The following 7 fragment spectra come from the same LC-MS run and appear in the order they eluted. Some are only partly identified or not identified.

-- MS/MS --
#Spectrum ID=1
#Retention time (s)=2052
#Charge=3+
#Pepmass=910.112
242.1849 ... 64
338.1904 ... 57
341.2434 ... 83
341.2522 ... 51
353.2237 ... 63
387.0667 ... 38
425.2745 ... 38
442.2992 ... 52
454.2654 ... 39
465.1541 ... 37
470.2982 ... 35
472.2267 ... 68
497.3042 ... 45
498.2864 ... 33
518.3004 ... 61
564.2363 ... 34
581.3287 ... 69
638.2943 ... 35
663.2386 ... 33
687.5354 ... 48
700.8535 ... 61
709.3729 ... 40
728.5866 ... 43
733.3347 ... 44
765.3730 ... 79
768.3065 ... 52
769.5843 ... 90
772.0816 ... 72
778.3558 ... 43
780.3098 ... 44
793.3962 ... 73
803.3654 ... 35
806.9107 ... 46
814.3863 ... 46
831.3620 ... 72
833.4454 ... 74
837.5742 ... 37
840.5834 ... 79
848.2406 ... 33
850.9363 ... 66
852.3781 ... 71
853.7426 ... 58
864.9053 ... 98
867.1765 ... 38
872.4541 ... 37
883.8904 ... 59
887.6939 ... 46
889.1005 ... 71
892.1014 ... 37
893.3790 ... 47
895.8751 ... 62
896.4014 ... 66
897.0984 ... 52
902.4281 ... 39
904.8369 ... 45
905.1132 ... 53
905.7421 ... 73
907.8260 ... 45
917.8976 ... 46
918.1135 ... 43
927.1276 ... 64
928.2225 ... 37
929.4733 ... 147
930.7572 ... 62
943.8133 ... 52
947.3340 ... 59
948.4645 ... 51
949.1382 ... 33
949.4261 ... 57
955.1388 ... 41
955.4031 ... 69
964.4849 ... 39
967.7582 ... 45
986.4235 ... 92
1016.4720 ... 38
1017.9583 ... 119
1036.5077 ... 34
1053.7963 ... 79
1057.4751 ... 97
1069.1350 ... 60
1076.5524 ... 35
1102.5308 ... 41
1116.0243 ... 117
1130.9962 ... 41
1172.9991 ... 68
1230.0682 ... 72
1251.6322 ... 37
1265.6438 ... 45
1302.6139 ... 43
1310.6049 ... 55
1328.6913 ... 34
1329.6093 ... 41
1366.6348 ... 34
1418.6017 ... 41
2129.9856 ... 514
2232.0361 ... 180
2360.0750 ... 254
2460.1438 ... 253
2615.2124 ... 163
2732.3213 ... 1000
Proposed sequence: IGVVETPHLGMEHQTINAYGNEYR
Chance of being right: 0.90
Mods: none
Monoisotopic mass: 2727.3075 Da
Cleavages seen: 11 of 23
Taxon: Caulobacter vibrioides
Explained peaks: 638.2943 -> y5+, 986.4235 -> y8+ +NAY, 733.3347 -> y12++, 2129.9856 -> y18+, 1116.0243 -> y19++ +T, 2360.0750 -> y20+ +E, 1230.0682 -> y21++ +V, 2615.2124 -> y23+ +GV, 498.2864 -> b5+, 833.4454 -> b8+ +TPH, 700.8535 -> b13++, 964.4849 -> b18++, 564.2363 -> y4-NH3+, 1310.6049 -> y11-H2O+, 581.3287 -> b6-H2O+, 242.1849 -> a3+, 470.2982 -> a5+

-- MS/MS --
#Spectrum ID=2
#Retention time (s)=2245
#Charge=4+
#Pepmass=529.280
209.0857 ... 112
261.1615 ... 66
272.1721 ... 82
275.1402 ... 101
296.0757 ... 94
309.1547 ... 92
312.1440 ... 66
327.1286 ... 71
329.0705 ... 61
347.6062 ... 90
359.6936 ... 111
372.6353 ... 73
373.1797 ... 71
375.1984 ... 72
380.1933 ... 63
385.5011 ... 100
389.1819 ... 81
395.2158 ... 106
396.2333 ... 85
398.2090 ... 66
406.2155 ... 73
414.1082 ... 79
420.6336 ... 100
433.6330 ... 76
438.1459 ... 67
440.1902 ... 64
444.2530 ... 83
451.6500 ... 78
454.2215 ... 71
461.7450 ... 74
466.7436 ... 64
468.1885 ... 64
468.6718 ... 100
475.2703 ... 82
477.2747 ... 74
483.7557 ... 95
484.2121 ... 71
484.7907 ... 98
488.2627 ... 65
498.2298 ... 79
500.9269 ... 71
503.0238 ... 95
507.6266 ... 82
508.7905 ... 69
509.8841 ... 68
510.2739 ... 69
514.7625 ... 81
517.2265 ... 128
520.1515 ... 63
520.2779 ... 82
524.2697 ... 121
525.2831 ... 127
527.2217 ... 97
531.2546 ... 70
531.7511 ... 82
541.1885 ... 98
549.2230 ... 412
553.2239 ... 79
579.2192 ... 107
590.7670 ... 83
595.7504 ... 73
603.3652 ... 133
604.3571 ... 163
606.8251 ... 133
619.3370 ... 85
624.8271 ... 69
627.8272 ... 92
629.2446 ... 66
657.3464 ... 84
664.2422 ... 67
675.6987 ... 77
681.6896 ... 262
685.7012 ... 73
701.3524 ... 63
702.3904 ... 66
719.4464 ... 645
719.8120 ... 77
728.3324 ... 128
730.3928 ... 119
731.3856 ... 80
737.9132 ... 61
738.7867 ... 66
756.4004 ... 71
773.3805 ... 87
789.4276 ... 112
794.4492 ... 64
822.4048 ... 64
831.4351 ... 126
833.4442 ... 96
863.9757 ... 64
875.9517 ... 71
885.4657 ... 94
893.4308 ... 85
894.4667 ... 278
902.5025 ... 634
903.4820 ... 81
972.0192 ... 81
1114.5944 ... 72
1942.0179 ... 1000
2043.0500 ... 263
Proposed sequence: ATSERPFLYFLADKDGKR
Chance of being right: 0.99
Mods: none
Monoisotopic mass: 2113.0956 Da
Cleavages seen: 9 of 17
Taxon: Caulobacter vibrioides
Explained peaks: 475.2703 -> y4+, 603.3652 -> y5+ +K, 359.6936 -> y6++ +D, 789.4276 -> y7+ +A, 395.2158 -> y7++, 902.5025 -> y8+ +L, 525.2831 -> y9++ +F, 606.8251 -> y10++ +Y, 1942.0179 -> y16+, 2043.0500 -> y17+ +T, 681.6896 -> y17+++, 701.3524 -> y6-NH3+, 885.4657 -> y8-NH3+, 524.2697 -> b9-H2O++

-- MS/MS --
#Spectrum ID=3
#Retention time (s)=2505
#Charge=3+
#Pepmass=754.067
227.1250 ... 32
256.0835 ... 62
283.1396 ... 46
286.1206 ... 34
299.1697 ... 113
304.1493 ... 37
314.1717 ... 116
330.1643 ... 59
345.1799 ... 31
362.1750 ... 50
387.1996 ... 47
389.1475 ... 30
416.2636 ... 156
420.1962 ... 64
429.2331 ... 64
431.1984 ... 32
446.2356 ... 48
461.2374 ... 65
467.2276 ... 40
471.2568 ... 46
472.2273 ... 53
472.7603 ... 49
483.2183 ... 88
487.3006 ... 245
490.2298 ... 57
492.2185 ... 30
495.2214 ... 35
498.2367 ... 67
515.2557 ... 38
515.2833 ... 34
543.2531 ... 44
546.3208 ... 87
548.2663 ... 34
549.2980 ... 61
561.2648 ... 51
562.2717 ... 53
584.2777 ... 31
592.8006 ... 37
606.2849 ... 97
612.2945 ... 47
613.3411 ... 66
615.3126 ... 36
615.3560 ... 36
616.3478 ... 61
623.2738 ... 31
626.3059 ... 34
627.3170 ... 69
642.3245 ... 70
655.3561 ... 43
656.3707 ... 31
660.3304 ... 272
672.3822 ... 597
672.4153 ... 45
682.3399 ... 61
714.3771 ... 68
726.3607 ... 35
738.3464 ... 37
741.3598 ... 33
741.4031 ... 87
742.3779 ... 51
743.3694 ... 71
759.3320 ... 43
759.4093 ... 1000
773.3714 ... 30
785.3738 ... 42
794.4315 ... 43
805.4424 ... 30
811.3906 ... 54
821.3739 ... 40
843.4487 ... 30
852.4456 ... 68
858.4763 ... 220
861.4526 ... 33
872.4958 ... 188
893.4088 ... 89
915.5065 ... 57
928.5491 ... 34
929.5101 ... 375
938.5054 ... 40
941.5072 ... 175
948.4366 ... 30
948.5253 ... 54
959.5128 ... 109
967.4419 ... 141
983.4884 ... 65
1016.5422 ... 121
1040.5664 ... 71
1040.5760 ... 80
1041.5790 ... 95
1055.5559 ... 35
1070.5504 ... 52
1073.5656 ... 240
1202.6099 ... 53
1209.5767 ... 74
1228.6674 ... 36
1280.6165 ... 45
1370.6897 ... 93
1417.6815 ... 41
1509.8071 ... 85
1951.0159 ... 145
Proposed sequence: LGQFDVVVTVEGSGLSGQAGAIR
Chance of being right: 0.99
Mods: none
Monoisotopic mass: 2259.1859 Da
Cleavages seen: 16 of 22
Taxon: Caulobacter vibrioides
Explained peaks: 416.2636 -> y4+, 487.3006 -> y5+ +A, 615.3560 -> y6+ +Q, 672.3822 -> y7+ +G, 872.4958 -> y9+ +LS, 929.5101 -> y10+ +G, 1016.5422 -> y11+ +S, 1073.5656 -> y12+ +G, 1202.6099 -> y13+ +E, 299.1697 -> b3+ +LGQ, 446.2356 -> b4+ +F, 561.2648 -> b5+ +D, 660.3304 -> b6+ +V, 759.4093 -> b7+ +V, 858.4763 -> b8+ +V, 959.5128 -> b9+ +T, 655.3561 -> y7-NH3+, 1055.5559 -> y12-H2O+, 592.8006 -> y13-H2O++, 543.2531 -> b5-H2O+, 642.3245 -> b6-H2O+, 741.4031 -> b7-H2O+, 742.3779 -> b7-NH3+, 941.5072 -> b9-H2O+, 1040.5760 -> b10-H2O+, 1041.5790 -> b10-NH3+, 1370.6897 -> b14-H2O+, 314.1717 -> internal DVV, 330.1643 -> internal TVE, 429.2331 -> internal VTVE, 461.2374 -> internal FDVV, 490.2298 -> internal QFDV

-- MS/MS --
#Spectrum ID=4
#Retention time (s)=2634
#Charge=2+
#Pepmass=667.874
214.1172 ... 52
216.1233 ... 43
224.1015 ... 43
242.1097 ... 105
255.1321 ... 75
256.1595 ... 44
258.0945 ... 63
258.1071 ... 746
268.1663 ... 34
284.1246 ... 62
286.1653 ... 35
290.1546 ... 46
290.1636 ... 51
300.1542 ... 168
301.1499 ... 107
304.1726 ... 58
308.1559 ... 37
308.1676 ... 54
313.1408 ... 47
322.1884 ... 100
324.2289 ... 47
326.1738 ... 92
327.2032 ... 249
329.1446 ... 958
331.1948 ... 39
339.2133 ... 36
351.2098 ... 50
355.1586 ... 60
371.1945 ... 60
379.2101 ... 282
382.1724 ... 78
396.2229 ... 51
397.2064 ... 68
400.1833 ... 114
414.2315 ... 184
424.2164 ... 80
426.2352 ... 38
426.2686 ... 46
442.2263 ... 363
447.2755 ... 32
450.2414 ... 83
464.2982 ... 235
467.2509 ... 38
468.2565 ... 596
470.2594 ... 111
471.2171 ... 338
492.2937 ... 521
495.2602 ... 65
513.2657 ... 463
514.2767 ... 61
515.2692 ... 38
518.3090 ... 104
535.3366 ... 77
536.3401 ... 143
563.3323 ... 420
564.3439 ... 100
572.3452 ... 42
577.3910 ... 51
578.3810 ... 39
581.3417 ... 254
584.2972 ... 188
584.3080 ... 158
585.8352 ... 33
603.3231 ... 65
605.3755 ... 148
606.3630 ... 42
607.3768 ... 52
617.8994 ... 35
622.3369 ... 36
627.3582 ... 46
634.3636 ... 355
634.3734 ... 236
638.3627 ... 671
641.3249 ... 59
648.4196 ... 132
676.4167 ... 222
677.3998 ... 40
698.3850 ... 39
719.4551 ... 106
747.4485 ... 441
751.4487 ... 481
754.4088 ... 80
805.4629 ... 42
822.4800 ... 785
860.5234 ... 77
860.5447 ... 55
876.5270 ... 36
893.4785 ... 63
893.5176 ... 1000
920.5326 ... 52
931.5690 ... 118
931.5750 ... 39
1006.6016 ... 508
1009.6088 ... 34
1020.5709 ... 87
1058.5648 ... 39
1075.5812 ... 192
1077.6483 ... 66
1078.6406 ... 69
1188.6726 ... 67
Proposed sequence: AEGALSLSIAFQK
Chance of being right: 0.65
Other candidates: none of these (0.35)
Explained peaks: 606.3630 -> y5+, 893.5176 -> y8+ +SLS, 1006.6016 -> y9+ +L, 1077.6483 -> y10+ +A, 258.1071 -> b3+ +AEG, 329.1446 -> b4+ +A, 442.2263 -> b5+ +L, 424.2164 -> b5-H2O+, 301.1499 -> a4+, 371.1945 -> internal EGAL

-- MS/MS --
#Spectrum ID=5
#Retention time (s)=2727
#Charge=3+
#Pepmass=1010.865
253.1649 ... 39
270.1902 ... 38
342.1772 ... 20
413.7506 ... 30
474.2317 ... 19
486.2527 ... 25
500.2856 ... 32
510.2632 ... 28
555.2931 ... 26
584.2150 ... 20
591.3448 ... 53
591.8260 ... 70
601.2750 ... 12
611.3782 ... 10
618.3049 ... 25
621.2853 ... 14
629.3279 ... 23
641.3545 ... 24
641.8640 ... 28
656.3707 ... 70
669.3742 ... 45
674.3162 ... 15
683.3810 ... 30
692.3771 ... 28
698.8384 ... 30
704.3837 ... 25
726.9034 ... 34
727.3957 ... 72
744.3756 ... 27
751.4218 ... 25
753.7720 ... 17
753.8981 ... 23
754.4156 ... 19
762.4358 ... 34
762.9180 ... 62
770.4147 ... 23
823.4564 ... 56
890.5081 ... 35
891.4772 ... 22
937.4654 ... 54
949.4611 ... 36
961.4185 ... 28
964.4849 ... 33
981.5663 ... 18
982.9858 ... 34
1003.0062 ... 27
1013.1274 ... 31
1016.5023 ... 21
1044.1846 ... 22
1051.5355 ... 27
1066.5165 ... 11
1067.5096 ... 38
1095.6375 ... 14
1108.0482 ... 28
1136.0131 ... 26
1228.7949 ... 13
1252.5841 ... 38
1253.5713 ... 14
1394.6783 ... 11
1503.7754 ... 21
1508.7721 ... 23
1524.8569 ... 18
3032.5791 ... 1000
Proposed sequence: IRPPFNVTAVSQAAALAAWEDQDYLKR
Chance of being right: 0.90
Mods: none
Monoisotopic mass: 3029.5723 Da
Cleavages seen: 9 of 26
Taxon: Caulobacter vibrioides
Explained peaks: 937.4654 -> y7+, 1066.5165 -> y8+ +E, 1252.5841 -> y9+ +W, 1394.6783 -> y11+ +AA, 270.1902 -> b2+ +IR, 611.3782 -> b5+ +PPF, 1095.6375 -> b10+, 591.8260 -> b11++ +S, 726.9034 -> b14++ +QAA, 253.1649 -> b2-NH3+, 753.8981 -> b15-NH3++

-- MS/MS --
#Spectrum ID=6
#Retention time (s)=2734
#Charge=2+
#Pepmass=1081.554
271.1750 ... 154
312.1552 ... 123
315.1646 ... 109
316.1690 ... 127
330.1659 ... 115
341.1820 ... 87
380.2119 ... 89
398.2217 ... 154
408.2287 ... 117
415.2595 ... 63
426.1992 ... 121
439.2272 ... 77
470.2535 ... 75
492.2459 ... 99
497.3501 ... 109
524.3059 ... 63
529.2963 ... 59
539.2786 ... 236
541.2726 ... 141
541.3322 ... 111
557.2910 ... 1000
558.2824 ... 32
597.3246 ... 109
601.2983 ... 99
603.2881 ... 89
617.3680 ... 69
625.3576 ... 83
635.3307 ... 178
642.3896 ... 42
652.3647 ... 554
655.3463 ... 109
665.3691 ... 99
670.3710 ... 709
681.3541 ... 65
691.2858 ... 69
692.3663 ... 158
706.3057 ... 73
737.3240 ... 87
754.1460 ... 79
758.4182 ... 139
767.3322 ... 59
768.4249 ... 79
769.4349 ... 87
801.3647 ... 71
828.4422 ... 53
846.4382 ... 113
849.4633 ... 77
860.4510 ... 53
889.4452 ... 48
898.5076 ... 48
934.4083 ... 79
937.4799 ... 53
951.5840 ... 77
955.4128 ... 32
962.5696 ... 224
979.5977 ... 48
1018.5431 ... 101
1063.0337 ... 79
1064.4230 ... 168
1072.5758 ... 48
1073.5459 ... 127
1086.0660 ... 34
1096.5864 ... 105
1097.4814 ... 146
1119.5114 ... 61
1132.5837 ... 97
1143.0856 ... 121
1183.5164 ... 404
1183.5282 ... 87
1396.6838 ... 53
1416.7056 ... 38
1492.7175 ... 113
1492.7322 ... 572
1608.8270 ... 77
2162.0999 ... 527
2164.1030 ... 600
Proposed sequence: EISLNIPLVSAAM(ox)DTVTESR
Chance of being right: 0.90
Mods: oxidation on M13
Monoisotopic mass: 2161.0936 Da
Cleavages seen: 6 of 19
Taxon: Caulobacter vibrioides
Explained peaks: 492.2459 -> y4+, 692.3663 -> y6+ +TV, 1183.5282 -> y11+, 1492.7322 -> y14+ +PLV, 330.1659 -> b3+ +EIS, 557.2910 -> b5+ +LN, 670.3710 -> b6+ +I, 979.5977 -> b9+ +PLV, 312.1552 -> b3-H2O+, 539.2786 -> b5-H2O+, 652.3647 -> b6-H2O+, 962.5696 -> b9-NH3+, 529.2963 -> a5+, 951.5840 -> a9+, 2162.0999 -> precursor+, 315.1646 -> internal SLN

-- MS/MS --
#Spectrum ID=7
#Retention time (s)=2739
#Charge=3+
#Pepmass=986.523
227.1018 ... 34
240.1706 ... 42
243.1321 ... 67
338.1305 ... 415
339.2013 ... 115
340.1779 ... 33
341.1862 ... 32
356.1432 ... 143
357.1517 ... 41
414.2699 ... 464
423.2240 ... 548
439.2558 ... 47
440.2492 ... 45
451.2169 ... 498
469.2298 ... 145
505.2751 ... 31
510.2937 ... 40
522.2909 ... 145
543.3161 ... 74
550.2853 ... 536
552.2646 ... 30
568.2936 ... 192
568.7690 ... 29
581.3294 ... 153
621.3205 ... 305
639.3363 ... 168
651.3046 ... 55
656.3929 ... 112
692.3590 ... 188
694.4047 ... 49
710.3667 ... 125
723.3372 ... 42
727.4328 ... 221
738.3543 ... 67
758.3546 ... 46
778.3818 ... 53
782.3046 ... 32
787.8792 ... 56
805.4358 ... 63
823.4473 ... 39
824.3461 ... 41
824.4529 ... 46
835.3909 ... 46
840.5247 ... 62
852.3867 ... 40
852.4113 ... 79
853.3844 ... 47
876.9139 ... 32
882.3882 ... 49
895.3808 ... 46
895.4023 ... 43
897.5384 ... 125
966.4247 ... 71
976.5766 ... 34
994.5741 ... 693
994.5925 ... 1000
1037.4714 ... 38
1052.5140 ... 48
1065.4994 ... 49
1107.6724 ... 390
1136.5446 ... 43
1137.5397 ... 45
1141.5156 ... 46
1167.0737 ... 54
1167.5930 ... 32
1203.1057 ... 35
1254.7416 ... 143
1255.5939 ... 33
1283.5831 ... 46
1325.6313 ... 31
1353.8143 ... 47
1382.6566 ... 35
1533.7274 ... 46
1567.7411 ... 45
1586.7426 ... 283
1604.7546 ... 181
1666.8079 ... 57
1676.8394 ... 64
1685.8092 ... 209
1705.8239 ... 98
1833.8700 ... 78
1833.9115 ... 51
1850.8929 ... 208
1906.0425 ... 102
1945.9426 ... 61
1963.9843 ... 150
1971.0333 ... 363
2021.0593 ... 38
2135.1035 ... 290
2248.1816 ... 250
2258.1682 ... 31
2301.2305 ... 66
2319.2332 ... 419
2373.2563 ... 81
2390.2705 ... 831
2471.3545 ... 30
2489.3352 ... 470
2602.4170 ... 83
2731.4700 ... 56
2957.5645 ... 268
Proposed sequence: EPEIVAAINDTHENAVFLPGIALEPGIK
Chance of being right: 0.99
Mods: none
Monoisotopic mass: 2956.5546 Da
Cleavages seen: 20 of 27
Taxon: Caulobacter vibrioides
Explained peaks: 414.2699 -> y4+, 543.3161 -> y5+ +E, 656.3929 -> y6+ +L, 727.4328 -> y7+ +A, 840.5247 -> y8+ +I, 897.5384 -> y9+ +G, 994.5925 -> y10+ +P, 1107.6724 -> y11+ +L, 1254.7416 -> y12+ +F, 1353.8143 -> y13+ +V, 1906.0425 -> y18+, 2021.0593 -> y19+ +D, 2135.1035 -> y20+ +N, 2248.1816 -> y21+ +I, 2319.2332 -> y22+ +A, 2390.2705 -> y23+ +A, 2489.3352 -> y24+ +V, 2602.4170 -> y25+ +I, 2731.4700 -> y26+ +E, 227.1018 -> b2+ +EP, 356.1432 -> b3+ +E, 469.2298 -> b4+ +I, 568.2936 -> b5+ +V, 639.3363 -> b6+ +A, 710.3667 -> b7+ +A, 823.4473 -> b8+ +I, 1052.5140 -> b10+ +ND, 1533.7274 -> b14+, 1604.7546 -> b15+ +A, 852.4113 -> b16++ +V, 1850.8929 -> b17+ +F, 1963.9843 -> b18+ +L, 976.5766 -> y10-H2O+, 2301.2305 -> y22-H2O+, 2373.2563 -> y23-NH3+, 2471.3545 -> y24-H2O+, 338.1305 -> b3-H2O+, 451.2169 -> b4-H2O+, 550.2853 -> b5-H2O+, 621.3205 -> b6-H2O+, 692.3590 -> b7-H2O+, 805.4358 -> b8-H2O+, 1136.5446 -> b11-NH3+, 758.3546 -> b14-H2O++, 1586.7426 -> b15-H2O+, 1685.8092 -> b16-H2O+, 1833.8700 -> b17-NH3+, 1945.9426 -> b18-H2O+, 2957.5645 -> precursor+, 243.1321 -> internal EI, 339.2013 -> internal PGIA, 439.2558 -> internal PEIV, 510.2937 -> internal PEIVA, 581.3294 -> internal PEIVAA, 1137.5397 -> b11-NH3+ iso1

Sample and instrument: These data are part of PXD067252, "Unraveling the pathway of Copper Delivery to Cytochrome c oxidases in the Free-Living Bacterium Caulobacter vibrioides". Sample: Caulobacter vibrioides NA1000. Digested with trypsin. Mass spectrometer used: timsTOF Pro.